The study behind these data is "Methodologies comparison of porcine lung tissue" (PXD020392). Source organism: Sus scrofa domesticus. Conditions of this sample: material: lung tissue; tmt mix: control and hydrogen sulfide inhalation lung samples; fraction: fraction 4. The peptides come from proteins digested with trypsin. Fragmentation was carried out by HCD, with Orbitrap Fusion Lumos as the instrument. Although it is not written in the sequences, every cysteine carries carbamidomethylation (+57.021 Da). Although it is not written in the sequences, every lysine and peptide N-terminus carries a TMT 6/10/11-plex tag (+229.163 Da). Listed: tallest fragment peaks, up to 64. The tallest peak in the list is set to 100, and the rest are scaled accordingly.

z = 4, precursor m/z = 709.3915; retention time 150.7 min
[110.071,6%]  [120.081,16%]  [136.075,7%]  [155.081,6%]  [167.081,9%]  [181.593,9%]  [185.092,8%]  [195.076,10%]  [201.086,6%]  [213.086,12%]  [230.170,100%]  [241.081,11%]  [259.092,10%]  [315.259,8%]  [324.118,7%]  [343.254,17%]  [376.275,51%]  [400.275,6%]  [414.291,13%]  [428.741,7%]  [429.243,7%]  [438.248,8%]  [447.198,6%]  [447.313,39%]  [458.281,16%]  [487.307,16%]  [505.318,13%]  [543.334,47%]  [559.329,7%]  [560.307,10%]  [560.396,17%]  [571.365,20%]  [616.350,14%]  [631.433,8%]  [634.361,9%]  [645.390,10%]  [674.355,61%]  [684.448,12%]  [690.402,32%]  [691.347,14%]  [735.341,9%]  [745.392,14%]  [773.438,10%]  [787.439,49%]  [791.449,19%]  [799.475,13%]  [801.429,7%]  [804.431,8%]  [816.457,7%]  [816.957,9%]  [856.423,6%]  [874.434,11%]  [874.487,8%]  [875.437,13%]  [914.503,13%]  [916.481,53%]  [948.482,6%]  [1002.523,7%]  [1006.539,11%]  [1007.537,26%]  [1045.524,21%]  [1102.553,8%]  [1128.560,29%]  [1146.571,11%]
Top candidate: IDLLDDSCIKNEEAEALAK
Probability correct: 0.99
Formula: C114[13C]12H211N26[15N]3O41S; Error: +0.6 ppm; Intensity explained: 33%; Cleavages seen: 12 of 18; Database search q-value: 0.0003; Residues whose order the peaks leave open: S7-K10, N11-E13, A14-E15
Peak annotations: 230.170 [cleaved tag], 376.275 [y1], 447.313 [y2], 571.365 [b3], 560.396 [y3], 343.254 [b1], 458.281 [b2], 799.475 [b5], 914.503 [b6], 684.448 [b4], 816.957 [b10^2 M+1], 315.259 [a1], 631.433 [y4], 1102.553 [b15^2], 1002.523 [b13^2], 816.457 [b10^2]